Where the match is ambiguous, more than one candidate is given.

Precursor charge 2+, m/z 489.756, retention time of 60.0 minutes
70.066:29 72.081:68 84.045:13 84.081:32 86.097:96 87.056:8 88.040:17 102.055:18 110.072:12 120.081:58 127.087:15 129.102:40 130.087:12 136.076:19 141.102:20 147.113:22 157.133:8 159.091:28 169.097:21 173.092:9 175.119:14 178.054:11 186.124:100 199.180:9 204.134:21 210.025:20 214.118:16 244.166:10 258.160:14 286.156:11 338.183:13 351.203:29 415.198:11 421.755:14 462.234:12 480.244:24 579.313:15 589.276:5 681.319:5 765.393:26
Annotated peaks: y1 147.113; y2 204.134; y3 351.203; y4 480.244; y5 579.313; y6 765.393; b2 214.118; y1-H2O 129.102; y1-NH3 130.087; y4-H2O 462.234; a1 87.056; a2 186.124; internal-VW-CO 258.160; internal-VW 286.156; internal-WVE 415.198; V immonium 72.081; E-H2O immonium 84.045; K-NH3 immonium 84.081; E immonium 102.055; F immonium 120.081; W immonium 159.091
Top hit: NVWVEFGK
Est. probability: 99%
Formula: C47H67N11O12
Explained intensity: 63%
Bond coverage: 6 of 7
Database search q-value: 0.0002
Precursor neutral mass: 977.497 Da

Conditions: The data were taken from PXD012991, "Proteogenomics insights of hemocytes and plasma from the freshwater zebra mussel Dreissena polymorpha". In terms of species, the sample is from Dreissena polymorpha. Protein cleavage by trypsin. Spectrometer: Q Exactive.